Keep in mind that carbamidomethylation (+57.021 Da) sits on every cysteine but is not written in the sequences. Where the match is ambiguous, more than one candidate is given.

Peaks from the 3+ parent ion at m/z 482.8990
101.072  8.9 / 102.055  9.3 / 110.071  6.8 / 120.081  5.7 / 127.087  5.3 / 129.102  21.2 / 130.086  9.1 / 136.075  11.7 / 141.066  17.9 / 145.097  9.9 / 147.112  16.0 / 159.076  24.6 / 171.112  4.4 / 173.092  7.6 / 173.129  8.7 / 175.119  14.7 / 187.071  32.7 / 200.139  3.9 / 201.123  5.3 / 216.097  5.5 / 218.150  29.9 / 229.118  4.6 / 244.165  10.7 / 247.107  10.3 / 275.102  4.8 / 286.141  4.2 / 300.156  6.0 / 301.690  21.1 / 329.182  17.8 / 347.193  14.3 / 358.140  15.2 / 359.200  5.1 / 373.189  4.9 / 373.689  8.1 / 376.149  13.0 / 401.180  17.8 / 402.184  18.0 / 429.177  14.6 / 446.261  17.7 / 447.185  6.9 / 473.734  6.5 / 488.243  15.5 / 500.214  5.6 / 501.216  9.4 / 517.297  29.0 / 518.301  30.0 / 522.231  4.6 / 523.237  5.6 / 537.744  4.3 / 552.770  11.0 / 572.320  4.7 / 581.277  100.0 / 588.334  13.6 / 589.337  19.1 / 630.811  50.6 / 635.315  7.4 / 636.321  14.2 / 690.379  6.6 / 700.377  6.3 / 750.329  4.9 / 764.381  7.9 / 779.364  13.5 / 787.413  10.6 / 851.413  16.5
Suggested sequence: GEVGEEEDGRTIR (near certain, 99%)
PTMs: none
Formula: C57H95N19O25
Intensity explained: 34%
Bonds covered: 7 of 12
Source protein: Cholecystokinin receptor type A (Cckar, O08786)
Residues: 406-418
Organism: Mus musculus
Residues whose order the peaks leave open: G1-E2, G9-I12
Assignments:
101.072  8.9 ? / 102.055  9.3 E immonium / 110.071  6.8 ? / 120.081  5.7 ? / 127.087  5.3 ? / 129.102  21.2 ? / 130.086  9.1 ? / 136.075  11.7 ? / 141.066  17.9 ? / 145.097  9.9 ? / 147.112  16.0 ? / 159.076  24.6 a(2) / 171.112  4.4 ? / 173.092  7.6 ? / 173.129  8.7 ? / 175.119  14.7 y(1) / 187.071  32.7 b(2) / 200.139  3.9 ? / 201.123  5.3 ? / 216.097  5.5 ? / 218.150  29.9 ? / 229.118  4.6 ? / 244.165  10.7 ? / 247.107  10.3 ? / 275.102  4.8 ? / 286.141  4.2 b(3) / 300.156  6.0 ? / 301.690  21.1 y(5)²⁺ / 329.182  17.8 ? / 347.193  14.3 ? / 358.140  15.2 ? / 359.200  5.1 y(6)²⁺ / 373.189  4.9 ? / 373.689  8.1 ? / 376.149  13.0 ? / 401.180  17.8 ? / 402.184  18.0 ? / 429.177  14.6 ? / 446.261  17.7 ? / 447.185  6.9 ? / 473.734  6.5 ? / 488.243  15.5 y(8)²⁺ / 500.214  5.6 ? / 501.216  9.4 ? / 517.297  29.0 ? / 518.301  30.0 ? / 522.231  4.6 ? / 523.237  5.6 ? / 537.744  4.3 ? / 552.770  11.0 y(9)²⁺ / 572.320  4.7 ? / 581.277  100.0 y(10)²⁺ / 588.334  13.6 ? / 589.337  19.1 ? / 630.811  50.6 y(11)²⁺ / 635.315  7.4 ? / 636.321  14.2 ? / 690.379  6.6 ? / 700.377  6.3 y(6)-NH3 / 750.329  4.9 ? / 764.381  7.9 ? / 779.364  13.5 ? / 787.413  10.6 ? / 851.413  16.5 ?

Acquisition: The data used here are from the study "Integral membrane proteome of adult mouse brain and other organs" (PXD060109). Sample organism: Mus musculus. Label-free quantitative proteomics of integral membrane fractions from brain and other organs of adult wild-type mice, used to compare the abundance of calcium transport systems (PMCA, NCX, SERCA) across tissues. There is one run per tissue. Membrane preparations extracted with 100 mM Na2CO3 pH 11, pellets solubilized in ComplexioLyte91, short SDS-PAGE, in-gel tryptic digestion; nanoLC C18 reversed-phase, LTQ Orbitrap XL (also Q Exactive HF-X), label-free quantification. Sample conditions: genotype: wild type; material: spleen; extract: integral membrane fraction (carbonate-extracted); time: adult. Proteolysis: trypsin.